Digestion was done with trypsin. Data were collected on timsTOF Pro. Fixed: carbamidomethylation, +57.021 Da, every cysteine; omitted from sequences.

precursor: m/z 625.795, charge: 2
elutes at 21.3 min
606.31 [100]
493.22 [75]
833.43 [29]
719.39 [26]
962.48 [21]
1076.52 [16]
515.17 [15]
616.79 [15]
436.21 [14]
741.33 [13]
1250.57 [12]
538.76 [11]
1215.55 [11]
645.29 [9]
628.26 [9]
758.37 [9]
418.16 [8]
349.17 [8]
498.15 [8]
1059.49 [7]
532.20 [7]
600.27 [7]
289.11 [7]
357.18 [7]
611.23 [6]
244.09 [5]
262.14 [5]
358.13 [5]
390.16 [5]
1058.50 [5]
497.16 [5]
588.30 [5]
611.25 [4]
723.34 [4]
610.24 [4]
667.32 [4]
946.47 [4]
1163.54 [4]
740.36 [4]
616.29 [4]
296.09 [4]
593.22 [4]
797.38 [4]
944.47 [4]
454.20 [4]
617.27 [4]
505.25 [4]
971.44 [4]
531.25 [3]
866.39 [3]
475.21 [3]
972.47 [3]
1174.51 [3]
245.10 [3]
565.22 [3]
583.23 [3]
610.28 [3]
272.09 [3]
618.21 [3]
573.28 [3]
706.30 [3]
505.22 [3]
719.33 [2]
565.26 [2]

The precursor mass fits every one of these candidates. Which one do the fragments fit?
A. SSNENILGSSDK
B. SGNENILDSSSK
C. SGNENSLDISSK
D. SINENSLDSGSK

Option A: SSNENILGSSDK.

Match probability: 99%
What each peak is: 606.31 [y6]; 493.22 [y5]; 833.43 [y8]; 719.39 [y7]; 962.48 [y9]; 1076.52 [y10]; 515.17 [b5-NH3]; 616.79 [precursor-H2O++]; 436.21 [y4]; 741.33 [b7-NH3]; 538.76 [y10++]; 645.29 [b6]; 628.26 [b6-NH3]; 758.37 [b7]; 418.16 [b4]; 349.17 [y3]; 1059.49 [y10-NH3]; 532.20 [b5]; 289.11 [b3]; 357.18 [int. ENI]; 262.14 [y2]; 390.16 [a4]; 1058.50 [y10-H2O]; 588.30 [y6-H2O]; 1163.54 [y11]; 740.36 [b7-H2O]; 797.38 [b8-H2O]; 944.47 [y9-H2O]; 971.44 [b10-H2O]; 475.21 [y5-H2O]; 272.09 [b3-NH3]; 573.28 [y11-H2O++]